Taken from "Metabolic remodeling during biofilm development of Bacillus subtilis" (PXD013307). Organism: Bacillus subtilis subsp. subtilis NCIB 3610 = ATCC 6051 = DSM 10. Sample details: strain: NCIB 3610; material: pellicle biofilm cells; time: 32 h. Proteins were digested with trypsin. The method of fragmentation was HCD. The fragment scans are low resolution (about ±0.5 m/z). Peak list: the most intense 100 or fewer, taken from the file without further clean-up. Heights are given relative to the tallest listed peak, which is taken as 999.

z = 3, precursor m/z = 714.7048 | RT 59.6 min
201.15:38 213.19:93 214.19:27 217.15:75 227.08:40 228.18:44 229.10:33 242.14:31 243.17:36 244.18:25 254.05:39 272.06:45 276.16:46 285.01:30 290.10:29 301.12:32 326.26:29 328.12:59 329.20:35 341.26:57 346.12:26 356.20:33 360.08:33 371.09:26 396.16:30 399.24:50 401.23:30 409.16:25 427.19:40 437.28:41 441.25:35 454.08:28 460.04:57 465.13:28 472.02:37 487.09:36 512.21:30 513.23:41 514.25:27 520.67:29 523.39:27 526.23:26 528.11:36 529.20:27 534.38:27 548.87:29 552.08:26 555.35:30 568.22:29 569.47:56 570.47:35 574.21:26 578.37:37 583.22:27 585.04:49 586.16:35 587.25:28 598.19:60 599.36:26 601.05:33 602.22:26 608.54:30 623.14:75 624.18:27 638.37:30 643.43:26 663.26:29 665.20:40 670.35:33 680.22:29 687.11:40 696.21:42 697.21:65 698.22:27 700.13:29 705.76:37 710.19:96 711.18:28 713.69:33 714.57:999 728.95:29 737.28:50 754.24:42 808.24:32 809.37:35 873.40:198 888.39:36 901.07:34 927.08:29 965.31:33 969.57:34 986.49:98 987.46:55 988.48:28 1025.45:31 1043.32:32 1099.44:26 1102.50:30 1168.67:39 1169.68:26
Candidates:
#1 QVLIGDGAMGTLLYSYGIDR - 0.99
Modified residues: none; Molecular formula: C95H152N24O30S; Calculated mass: 2141.0827 Da; Precursor mass error: +4.6 ppm; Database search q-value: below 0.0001; From protein: Bifunctional homocysteine S-methyltransferase/5,10-methylenetetrahydrofolate reductase (yitJ, O06745); Residues: 10-29; Organism: Bacillus subtilis; Precursor neutral mass: 2141.093 Da; Order not shown by the fragments: Q1-V2, G5-A8, M9-G10, G17-I18, D19-R20
Fragment annotation: b2+ = 228.18 | y2+ = 290.10 | b3+ = 341.26 | b4+ = 454.08 | y4+ = 460.04 | y10++ = 601.05 | y5+ = 623.14 | y5+ 13C = 624.18 | y6+ = 710.19 | y6+ 13C = 711.18 | b8+ = 754.24 | y7+ = 873.40 | b18++ = 927.08 | y8+ = 986.49 | y8+ 13C = 987.46 | b11+ = 1043.32 | y9+ = 1099.44